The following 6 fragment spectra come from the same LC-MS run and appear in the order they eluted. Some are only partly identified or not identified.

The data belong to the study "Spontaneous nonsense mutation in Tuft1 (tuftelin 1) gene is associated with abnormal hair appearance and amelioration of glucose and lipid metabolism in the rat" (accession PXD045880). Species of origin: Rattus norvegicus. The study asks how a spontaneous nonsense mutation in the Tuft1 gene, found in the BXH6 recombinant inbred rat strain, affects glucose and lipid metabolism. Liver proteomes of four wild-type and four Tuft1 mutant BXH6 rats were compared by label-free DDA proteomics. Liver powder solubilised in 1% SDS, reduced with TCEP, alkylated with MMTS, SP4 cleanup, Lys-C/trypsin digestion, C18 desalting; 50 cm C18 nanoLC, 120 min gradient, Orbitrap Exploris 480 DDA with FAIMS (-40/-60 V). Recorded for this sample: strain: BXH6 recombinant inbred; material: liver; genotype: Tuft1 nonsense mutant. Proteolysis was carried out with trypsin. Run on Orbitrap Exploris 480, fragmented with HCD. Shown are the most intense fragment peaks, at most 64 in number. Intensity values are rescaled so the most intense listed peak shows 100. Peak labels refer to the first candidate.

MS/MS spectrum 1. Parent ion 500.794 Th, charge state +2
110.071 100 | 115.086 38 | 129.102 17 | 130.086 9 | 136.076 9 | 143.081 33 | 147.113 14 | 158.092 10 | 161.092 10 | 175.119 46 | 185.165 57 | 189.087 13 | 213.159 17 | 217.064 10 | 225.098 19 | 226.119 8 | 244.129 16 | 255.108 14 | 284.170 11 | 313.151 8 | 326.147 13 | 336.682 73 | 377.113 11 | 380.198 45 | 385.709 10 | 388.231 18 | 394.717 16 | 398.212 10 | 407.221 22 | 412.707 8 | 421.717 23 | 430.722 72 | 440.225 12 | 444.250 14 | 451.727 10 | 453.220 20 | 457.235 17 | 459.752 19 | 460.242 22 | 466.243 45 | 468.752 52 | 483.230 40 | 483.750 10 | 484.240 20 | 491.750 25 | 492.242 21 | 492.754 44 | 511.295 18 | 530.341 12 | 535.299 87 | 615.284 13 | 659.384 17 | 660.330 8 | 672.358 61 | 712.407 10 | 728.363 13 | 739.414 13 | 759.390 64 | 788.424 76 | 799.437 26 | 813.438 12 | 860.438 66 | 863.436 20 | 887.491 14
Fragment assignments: 147.113 (y1+ +K); 530.341 (y4+ +INR); 659.384 (y5+ +E); 788.424 (y6+ +E); 394.717 (y6++); 887.491 (y7+ +V); 444.250 (y7++); 213.159 (b2+ +IV); 129.102 (y1-H2O+); 130.086 (y1-NH3+); 385.709 (y6-H2O++); 185.165 (a2+)
Top candidate: IVEEINRK (very high, 99%)
Calculated monoisotopic mass: 999.5713 Da
Cleavages seen: 5 of 7
Apparently also in the isolation window: AATSHFNVR, 2+, precursor 501.76. Ions: 143.081 (b2+); 175.119 (y1+); 244.129 (b3+); 388.231 (y3+); 535.299 (y4+); 615.284 (b6+); 672.358 (y5+); 759.390 (y6+); 860.438 (y7+)

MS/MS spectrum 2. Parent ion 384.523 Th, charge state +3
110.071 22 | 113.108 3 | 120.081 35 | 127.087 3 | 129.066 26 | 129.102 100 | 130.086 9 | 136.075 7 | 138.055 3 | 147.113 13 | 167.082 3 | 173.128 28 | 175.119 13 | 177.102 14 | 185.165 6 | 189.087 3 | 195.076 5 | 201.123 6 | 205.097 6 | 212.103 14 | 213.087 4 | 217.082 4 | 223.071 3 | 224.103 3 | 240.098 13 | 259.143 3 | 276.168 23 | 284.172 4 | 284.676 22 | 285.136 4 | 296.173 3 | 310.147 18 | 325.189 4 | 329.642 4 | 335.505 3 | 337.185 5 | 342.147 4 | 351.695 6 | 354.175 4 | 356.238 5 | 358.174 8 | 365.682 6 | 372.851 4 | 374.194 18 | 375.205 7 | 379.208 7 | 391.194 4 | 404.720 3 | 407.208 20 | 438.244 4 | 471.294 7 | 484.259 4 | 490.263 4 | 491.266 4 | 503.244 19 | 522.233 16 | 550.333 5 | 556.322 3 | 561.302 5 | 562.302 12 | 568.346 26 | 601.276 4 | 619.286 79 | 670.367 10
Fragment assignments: 175.119 (y1+ +R); 276.168 (y2+ +T); 407.208 (y3+ +M); 522.233 (y4+ +D); 619.286 (y5+ +P); 310.147 (y5++); 374.194 (y6++ +K); 259.143 (y2-NH3+); 601.276 (y5-H2O+); 365.682 (y6-NH3++); 503.244 (y8-NH3++); 240.098 (b2-H2O+); 120.081 (Imm-F)
Top candidate: EQFKPDMTR (very high, 99%)
Calculated monoisotopic mass: 1150.5441 Da
Cleavages seen: 6 of 8

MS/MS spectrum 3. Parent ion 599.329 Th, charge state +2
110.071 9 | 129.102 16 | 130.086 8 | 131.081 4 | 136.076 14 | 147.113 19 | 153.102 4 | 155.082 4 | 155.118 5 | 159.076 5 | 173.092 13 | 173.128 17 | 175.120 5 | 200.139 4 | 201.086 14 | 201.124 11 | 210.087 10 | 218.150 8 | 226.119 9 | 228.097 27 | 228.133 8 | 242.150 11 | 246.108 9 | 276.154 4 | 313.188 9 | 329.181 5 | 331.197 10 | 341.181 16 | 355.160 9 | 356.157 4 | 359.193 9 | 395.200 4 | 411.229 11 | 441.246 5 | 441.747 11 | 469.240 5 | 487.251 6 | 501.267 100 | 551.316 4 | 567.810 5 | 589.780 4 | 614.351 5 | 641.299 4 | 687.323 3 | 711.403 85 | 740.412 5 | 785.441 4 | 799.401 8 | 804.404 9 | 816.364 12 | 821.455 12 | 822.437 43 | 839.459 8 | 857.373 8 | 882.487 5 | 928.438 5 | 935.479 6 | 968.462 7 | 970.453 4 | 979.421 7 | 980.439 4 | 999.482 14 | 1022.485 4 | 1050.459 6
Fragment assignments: 147.113 (y1+ +K); 276.154 (y2+ +E); 501.267 (y4+ +PQ); 614.351 (y5+ +I); 711.403 (y6+ +P); 839.459 (y7+ +Q); 159.076 (b2+ +AS); 246.108 (b3+ +S); 359.193 (b4+ +I); 487.251 (b5+ +Q); 129.102 (y1-H2O+); 130.086 (y1-NH3+); 821.455 (y7-H2O+); 822.437 (y7-NH3+); 411.229 (y7-H2O++); 228.097 (b3-H2O+); 341.181 (b4-H2O+); 469.240 (b5-H2O+); 131.081 (a2+); 331.197 (a4+); 173.128 (int. SI-CO); 201.124 (int. SI); 226.119 (int. QP); 242.150 (int. IQ); 329.181 (int. SIQ); 355.160 (int. PQE)
Top candidate: ASSIQPIPQEK (very high, 99%)
Calculated monoisotopic mass: 1196.6401 Da
Cleavages seen: 8 of 10
Apparently also in the isolation window: AEAETM(+15.99)YQIK, 2+, precursor 600.29. Ions: 201.086 (b2+); 551.316 (y4+); 799.401 (y6+); 928.438 (y7+); 999.482 (y8+)

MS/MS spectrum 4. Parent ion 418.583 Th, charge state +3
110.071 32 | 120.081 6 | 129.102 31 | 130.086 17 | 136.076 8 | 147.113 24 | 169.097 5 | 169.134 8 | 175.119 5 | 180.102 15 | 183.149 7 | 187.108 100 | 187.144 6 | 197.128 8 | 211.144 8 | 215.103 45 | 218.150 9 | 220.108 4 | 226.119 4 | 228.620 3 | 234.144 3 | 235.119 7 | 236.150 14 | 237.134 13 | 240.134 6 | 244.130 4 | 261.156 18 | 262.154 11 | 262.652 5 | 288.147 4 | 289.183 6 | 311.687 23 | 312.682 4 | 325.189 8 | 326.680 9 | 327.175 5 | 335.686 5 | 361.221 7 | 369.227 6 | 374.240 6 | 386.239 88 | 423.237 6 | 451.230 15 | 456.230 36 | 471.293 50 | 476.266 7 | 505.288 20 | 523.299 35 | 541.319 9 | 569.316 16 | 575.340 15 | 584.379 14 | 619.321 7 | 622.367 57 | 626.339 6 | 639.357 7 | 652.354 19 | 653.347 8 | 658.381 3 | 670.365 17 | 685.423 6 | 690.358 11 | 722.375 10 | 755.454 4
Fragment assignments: 147.113 (y1+ +K); 261.156 (y2+ +N); 374.240 (y3+ +L); 471.293 (y4+ +P); 236.150 (y4++); 584.379 (y5+ +L); 685.423 (y6+ +T); 456.230 (b4+); 228.620 (b4++); 569.316 (b5+ +L); 670.365 (b6+ +T); 335.686 (b6++); 129.102 (y1-H2O+); 130.086 (y1-NH3+); 244.130 (y2-NH3+); 220.108 (b4-NH3++); 652.354 (b6-H2O+); 326.680 (b6-H2O++); 327.175 (b6-NH3++); 541.319 (a5+); 325.189 (int. PLN)
Top candidate: RQGNLTLPLNK (very high, 99%)
Calculated monoisotopic mass: 1252.7252 Da
Cleavages seen: 7 of 10

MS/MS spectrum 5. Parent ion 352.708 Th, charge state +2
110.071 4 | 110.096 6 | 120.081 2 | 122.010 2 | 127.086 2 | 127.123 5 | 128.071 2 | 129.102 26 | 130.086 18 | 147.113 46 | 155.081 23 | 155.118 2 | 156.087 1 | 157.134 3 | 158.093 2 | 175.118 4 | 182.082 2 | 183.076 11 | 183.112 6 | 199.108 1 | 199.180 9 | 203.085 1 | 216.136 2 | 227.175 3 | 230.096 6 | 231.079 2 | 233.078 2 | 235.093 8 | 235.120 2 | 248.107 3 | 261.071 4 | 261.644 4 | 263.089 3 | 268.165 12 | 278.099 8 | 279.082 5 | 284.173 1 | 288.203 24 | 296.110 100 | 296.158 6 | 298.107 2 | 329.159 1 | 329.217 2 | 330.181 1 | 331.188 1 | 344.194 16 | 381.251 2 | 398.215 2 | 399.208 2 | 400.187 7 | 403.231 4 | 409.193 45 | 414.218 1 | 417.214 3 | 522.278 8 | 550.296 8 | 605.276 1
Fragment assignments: none
Top candidate: no peptide assigned

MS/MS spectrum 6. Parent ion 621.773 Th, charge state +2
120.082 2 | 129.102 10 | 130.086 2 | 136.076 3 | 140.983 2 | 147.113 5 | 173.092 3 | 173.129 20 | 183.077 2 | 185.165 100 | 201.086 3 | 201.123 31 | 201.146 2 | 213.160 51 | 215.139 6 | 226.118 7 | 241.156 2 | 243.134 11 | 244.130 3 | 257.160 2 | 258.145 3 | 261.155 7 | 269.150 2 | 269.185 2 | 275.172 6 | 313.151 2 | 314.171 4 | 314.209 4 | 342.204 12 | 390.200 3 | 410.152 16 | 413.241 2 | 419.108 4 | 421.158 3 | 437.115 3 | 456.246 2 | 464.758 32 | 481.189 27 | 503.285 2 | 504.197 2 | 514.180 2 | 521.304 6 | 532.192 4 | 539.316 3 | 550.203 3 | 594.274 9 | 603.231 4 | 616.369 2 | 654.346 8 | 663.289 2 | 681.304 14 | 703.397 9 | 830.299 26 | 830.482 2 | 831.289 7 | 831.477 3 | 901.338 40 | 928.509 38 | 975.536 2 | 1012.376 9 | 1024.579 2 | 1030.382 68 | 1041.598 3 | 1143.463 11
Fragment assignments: 147.113 (y1+ +K); 261.155 (y2+ +N); 410.152 (y3+ +C(+45.99)); 481.189 (y4+ +A); 594.274 (y5+ +I); 681.304 (y6+ +S); 830.299 (y7+ +C(+45.99)); 901.338 (y8+ +A); 1030.382 (y9+ +E); 1143.463 (y10+ +L); 213.160 (b2+ +VL); 342.204 (b3+ +E); 413.241 (b4+ +A); 129.102 (y1-H2O+); 130.086 (y1-NH3+); 244.130 (y2-NH3+); 663.289 (y6-H2O+); 1012.376 (y9-H2O+); 185.165 (a2+); 314.209 (a3+); 173.092 (int. EA-CO); 173.129 (int. SI-CO); 183.077 (int. EA-H2O); 201.086 (int. EA); 201.123 (int. SI); 215.139 (int. LE-CO); 243.134 (int. LE); 314.171 (int. LEA); 421.158 (int. AC(+45.99)SI); 437.115 (int. EAC(+45.99)S)
Top candidate: VLEAC(+45.99)SIAC(+45.99)NK (very high, 99%)
Calculated monoisotopic mass: 1241.5277 Da
Cleavages seen: 10 of 10